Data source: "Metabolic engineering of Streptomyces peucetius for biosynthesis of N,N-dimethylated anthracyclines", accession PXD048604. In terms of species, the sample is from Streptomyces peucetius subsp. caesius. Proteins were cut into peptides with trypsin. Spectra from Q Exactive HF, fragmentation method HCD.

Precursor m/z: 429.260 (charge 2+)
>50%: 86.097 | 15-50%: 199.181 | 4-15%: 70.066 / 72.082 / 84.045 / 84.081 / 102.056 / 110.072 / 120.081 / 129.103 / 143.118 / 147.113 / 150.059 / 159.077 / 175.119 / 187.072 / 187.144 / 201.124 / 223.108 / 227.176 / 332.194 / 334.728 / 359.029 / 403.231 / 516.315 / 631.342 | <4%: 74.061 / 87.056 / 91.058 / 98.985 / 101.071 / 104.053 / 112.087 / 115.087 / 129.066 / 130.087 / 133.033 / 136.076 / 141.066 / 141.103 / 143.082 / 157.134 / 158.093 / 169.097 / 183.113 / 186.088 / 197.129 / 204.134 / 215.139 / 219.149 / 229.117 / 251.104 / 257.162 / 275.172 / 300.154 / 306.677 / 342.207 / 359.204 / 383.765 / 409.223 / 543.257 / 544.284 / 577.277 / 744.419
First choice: LLDLAGQK [99%]
Modifications: none
Calculated monoisotopic mass: 856.5018 Da
Backbone bonds with an ion: 7 of 7
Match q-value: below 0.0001
From protein: RNA helicase (OGH68_24125, A0ABY6IEF9)
Residues: 114-121
Neutral mass: 856.505 Da
Order taken from the database: none
Peak identities: {"147.113": "y1+", "275.172": "y2+", "332.194": "y3+", "403.231": "y4+", "516.315": "y5+", "631.342": "y6+", "744.419": "y7+", "227.176": "b2+", "342.207": "b3+", "129.103": "y1-H2O+", "130.087": "y1-NH3+", "257.162": "y2-H2O+", "199.181": "a2+", "129.066": "int(AG)", "158.093": "int(GQ-CO)", "186.088": "int(GQ)", "201.124": "int(LD-CO)", "229.117": "int(LD)", "300.154": "int(DLA)", "84.045": "immonium Q-NH3", "84.081": "immonium K-NH3", "86.097": "immonium L/I", "101.071": "immonium Q"}